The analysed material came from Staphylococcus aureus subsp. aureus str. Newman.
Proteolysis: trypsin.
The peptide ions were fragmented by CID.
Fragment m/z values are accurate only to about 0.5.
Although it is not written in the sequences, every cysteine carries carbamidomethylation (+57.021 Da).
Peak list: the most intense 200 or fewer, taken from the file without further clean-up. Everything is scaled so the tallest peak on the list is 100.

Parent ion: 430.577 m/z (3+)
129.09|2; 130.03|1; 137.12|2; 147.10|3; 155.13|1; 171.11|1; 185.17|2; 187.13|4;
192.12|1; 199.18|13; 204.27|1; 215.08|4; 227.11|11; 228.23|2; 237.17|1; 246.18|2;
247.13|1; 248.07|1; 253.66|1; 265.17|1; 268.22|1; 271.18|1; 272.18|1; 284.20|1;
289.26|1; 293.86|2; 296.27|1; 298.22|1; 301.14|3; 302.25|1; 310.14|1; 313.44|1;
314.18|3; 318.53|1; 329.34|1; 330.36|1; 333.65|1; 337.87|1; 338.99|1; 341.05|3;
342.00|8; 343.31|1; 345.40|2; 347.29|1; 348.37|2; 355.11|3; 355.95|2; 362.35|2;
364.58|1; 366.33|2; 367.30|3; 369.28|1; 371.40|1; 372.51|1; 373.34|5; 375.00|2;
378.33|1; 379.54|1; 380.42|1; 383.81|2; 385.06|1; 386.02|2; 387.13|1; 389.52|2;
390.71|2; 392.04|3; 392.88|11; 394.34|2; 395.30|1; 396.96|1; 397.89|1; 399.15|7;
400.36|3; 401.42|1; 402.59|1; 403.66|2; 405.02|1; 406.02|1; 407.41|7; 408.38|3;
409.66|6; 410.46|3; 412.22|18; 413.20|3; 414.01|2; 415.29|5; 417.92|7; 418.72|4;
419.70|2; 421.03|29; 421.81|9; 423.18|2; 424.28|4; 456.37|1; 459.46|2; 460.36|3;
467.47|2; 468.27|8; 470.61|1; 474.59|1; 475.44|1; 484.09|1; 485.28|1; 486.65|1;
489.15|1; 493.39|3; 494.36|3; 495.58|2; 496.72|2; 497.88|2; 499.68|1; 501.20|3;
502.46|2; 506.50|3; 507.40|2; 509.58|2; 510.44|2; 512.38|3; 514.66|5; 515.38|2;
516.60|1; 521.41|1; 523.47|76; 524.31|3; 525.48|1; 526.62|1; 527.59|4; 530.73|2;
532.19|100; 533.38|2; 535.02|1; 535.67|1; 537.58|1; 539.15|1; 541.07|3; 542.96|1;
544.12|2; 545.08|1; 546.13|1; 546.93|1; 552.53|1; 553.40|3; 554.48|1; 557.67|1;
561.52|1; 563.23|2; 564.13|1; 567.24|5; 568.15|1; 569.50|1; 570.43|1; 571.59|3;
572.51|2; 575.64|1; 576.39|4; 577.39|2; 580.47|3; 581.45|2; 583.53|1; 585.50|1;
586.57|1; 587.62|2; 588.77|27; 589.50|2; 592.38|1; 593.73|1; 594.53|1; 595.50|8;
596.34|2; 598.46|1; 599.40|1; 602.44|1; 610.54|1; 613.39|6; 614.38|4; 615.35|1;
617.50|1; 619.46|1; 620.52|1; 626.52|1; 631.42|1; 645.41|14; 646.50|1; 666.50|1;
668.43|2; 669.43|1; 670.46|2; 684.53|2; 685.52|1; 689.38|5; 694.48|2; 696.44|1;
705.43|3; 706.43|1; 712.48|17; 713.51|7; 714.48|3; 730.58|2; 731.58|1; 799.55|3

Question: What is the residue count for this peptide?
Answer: 10 residues.

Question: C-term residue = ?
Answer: That is arginine (R).

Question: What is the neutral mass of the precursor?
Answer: Mass (neutral) 1288.709 Da, computed as (m/z − 1.00728) × 3.

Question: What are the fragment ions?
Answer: {"199.18": "a2", "227.11": "b2", "314.18": "y2", "392.88": "y9(3+)", "468.27": "y7(2+)", "523.47": "y8-H2O(2+)", "532.19": "y8(2+)", "588.77": "y9(2+)"}

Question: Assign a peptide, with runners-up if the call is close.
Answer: {"LLQK[Label:13C(6)15N(2)]EENLER[Label:13C(6)15N(4)]": 0.99}

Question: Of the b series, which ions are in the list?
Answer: b2.